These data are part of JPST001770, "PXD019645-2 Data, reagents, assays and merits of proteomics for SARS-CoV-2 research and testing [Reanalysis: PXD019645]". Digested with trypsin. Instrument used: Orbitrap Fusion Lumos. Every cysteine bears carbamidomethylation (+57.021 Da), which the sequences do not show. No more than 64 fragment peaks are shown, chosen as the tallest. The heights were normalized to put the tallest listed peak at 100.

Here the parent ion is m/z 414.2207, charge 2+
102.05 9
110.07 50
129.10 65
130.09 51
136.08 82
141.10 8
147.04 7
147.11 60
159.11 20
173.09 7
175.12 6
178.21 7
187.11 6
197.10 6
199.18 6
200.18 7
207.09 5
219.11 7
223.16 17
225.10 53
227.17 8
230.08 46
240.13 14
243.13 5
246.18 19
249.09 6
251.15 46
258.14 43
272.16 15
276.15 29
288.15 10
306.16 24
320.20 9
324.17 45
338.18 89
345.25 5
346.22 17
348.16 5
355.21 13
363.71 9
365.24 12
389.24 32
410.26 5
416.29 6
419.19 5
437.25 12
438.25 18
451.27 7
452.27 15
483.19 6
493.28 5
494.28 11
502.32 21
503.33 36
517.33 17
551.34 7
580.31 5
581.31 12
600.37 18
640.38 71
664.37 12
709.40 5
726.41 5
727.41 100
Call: YM(ox)TAVVK, 99%
Modifications: oxidation on M2
Monoisotopic mass: 826.4259 Da
Error: +1.2 ppm
Intensity explained: 25%
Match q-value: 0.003
Residues whose order the peaks leave open: none
Peak labels: y1-H2O+ (129.10) | y1-NH3+ (130.09) | Imm-Y (136.08) | y1+ (147.11) | y2+ (246.18) | y3+ (345.25) | y4+ (416.29) | b4-CH4SO+ (419.19) | b4+ (483.19) | y5+ (517.33) | y6-CH4SO+ (600.37) | y6+ (664.37)